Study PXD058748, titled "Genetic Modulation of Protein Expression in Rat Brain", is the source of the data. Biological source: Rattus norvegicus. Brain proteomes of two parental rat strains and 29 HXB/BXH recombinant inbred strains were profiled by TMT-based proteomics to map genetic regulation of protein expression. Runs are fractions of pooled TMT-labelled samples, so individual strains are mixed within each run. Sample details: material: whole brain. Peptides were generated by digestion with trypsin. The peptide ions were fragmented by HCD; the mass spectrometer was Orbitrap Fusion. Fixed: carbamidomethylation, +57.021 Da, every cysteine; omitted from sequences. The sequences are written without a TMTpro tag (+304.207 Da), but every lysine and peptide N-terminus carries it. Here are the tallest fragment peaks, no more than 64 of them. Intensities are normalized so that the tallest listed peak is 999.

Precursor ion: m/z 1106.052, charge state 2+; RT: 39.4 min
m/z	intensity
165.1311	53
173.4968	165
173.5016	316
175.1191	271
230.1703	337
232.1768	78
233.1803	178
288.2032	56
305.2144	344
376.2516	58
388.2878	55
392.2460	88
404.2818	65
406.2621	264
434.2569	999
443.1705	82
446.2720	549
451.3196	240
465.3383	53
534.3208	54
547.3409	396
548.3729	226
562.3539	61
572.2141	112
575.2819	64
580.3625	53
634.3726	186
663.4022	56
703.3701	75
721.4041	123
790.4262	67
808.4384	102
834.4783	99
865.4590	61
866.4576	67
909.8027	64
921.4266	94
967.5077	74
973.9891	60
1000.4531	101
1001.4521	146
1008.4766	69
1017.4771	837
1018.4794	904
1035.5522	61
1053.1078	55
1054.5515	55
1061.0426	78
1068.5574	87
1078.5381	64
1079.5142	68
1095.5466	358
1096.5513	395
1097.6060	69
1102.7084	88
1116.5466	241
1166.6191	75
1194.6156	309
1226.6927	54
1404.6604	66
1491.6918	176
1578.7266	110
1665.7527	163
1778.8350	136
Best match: ELSSSGTEVPGCQEGLTR - 0.99
Modified residues: only the fixed ones | Formula: C84[13C]7H152N24[15N]2O35S | Theoretical neutral mass: 2210.0810 Da | Explained intensity: 62% | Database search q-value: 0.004 | Measured neutral mass: 2210.089 Da | Residues the ladder does not order: T7-E8, P10-C12, Q13-E14, G15-T17
Annotation: [(175.1191, "y1"), (305.2144, "intact tag"), (406.2621, "a1"), (434.2569, "b1"), (443.1705, "internal PGCQ"), (446.2720, "y4"), (547.3409, "b2"), (572.2141, "internal PGCQE"), (634.3726, "b3"), (703.3701, "y6"), (721.4041, "b4"), (790.4262, "b5-H2O"), (808.4384, "b5"), (865.4590, "b6"), (866.4576, "b6+i"), (1000.4531, "y9-NH3"), (1017.4771, "y9"), (1018.4794, "y9+i"), (1095.5466, "b8"), (1096.5513, "b8+i"), (1116.5466, "y10"), (1166.6191, "a9"), (1194.6156, "b9")]